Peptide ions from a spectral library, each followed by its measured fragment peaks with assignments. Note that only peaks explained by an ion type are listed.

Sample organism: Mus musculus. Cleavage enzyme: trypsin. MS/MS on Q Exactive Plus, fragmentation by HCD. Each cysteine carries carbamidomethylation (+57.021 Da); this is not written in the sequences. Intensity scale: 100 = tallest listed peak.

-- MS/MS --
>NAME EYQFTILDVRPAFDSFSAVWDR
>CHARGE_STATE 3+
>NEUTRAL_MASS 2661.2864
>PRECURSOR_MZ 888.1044
Product m/z  RA  assignment
187.143  4  internal-TI-CO
197.128  3  internal-TI-H2O
201.122  5  internal-LD-CO
215.138  6  internal-TI
227.174  3  internal-IL
229.118  2  internal-LD
231.114  6  internal-FT-H2O
248.138  4  internal-QF-CO
249.122  3  internal-FT
256.175  3  internal-VR
265.118  24  a_2
275.102  21  b_2-H2O
276.133  4  internal-QF
292.128  15  internal-YQ
293.112  5  b_2
403.160  42  b_3-H2O
421.169  12  b_3
459.197  4  y_3-NH3
476.224  4  y_3
646.322  4  y_5
651.273  8  b_5-H2O
733.359  6  y_6
777.379  12  y_13(2+)
826.911  100  y_14(2+)
880.428  5  y_7
884.426  21  y_15(2+)
884.925  25  y_15(2+) 13C
940.965  43  y_16(2+)
967.461  27  y_8
997.509  31  y_17(2+)
1039.515  4  y_18-NH3(2+)
1048.034  47  y_18(2+)
1082.490  5  y_9
1112.550  6  y_19-H2O(2+)
1121.566  47  y_19(2+)
1176.579  4  y_20-H2O(2+)
1177.087  10  y_20-NH3(2+)
1185.595  13  y_20(2+)
1229.564  4  y_10
1397.646  19  y_12
Reliability: 99%

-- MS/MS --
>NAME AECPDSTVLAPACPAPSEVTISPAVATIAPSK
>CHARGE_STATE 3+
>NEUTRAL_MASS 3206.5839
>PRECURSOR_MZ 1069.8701
Product m/z  RA  assignment
234.143  6  y_2
238.118  4  internal-APS-H2O
256.128  4  internal-APS
268.163  4  internal-PAV
296.124  7  internal-PSE-H2O
300.117  9  internal-PDS
314.133  25  internal-PSE
329.127  77  internal-PAC
331.196  48  y_3
333.124  4  a_3
361.118  16  b_3
373.117  6  internal-CPD
400.165  7  internal-APAC
402.234  51  y_4
413.202  24  internal-PSEV
477.785  6  y_10(2+)
482.225  23  internal-PAPSE
497.217  46  internal-PACPA
515.316  6  y_5
581.290  15  internal-PAPSEV
613.318  8  internal-PDSTVL
616.366  9  y_6
627.334  5  internal-PSEVTI
687.401  18  y_7
761.280  15  b_7
834.462  5  y_17(2+)
860.339  21  b_8
918.512  5  y_19(2+)
954.559  79  y_10
955.407  15  b_9-H2O
973.436  17  b_9
998.516  6  y_20(2+)
1026.459  24  b_10-H2O
1041.592  100  y_11
1044.458  47  b_10
1082.561  30  y_22(2+)
1154.679  27  y_12
1255.727  49  y_13
1354.786  22  y_14
1540.699  6  b_15
1649.931  7  y_17-H2O
1667.915  55  y_17
1835.991  19  y_19
Reliability: 99%

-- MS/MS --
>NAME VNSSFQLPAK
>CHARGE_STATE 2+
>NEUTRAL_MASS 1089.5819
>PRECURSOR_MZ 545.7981
Product m/z  RA  assignment
84.045  16  imm. Q-NH3
84.081  23  imm. K-NH3
86.097  100  imm. L/I
87.056  10  imm. N
101.071  14  imm. Q
120.081  26  imm. F
129.102  28  y_1-H2O
130.086  9  y_1-NH3
147.113  21  y_1
186.123  6  a_2
197.091  12  b_2-NH3
200.139  5  y_2-H2O
201.123  8  y_2-NH3
214.118  19  b_2
218.150  5  y_2
297.192  3  y_3-H2O
301.151  3  b_3
315.202  48  y_3
428.286  10  y_4
450.196  5  internal-SSFQ
556.346  7  y_5
703.413  12  y_6
790.445  9  y_7
877.477  19  y_8
974.497  4  y_9-NH3
991.518  6  y_9
Reliability: 99%